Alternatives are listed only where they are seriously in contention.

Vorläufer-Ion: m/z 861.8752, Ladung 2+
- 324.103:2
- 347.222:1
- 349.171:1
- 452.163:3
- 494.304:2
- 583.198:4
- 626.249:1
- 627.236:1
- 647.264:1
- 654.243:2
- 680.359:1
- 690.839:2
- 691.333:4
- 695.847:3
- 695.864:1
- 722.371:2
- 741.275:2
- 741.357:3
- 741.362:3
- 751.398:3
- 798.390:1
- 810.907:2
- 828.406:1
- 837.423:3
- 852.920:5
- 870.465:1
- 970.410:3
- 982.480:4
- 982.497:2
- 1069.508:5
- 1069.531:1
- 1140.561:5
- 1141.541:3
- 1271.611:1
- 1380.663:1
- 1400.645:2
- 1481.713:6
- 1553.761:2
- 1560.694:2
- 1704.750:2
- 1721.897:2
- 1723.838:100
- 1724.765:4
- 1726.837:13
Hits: {"YC[Carbamidomethyl]QMASGSSAGEFISK": 0.99}
Modified residues: carbamidomethylation on C2 | Explained intensity: 19% | Backbone bonds with an ion: 9 of 15 | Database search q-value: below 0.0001 | Order not shown by the fragments: Y1-C2, G7-S9, G11-E12, I14-K16
What each peak is: b2+ = 324.103; y3+ = 347.222; b3+ = 452.163; y4+ = 494.304; b4+ = 583.198; a5+ = 626.249; b5+ = 654.243; y6+ = 680.359; y14-H2O++ = 691.333; b6+ = 741.275; y7+ = 751.398; y10+ = 982.480; y11+ = 1069.508; y12+ = 1140.561; y13+ = 1271.611

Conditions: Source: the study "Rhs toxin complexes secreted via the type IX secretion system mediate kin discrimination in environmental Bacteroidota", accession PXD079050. This sample is of Chryseobacterium nematophagum origin. Protein cleavage by trypsin. What were the spectra measured on? timsTOF HT.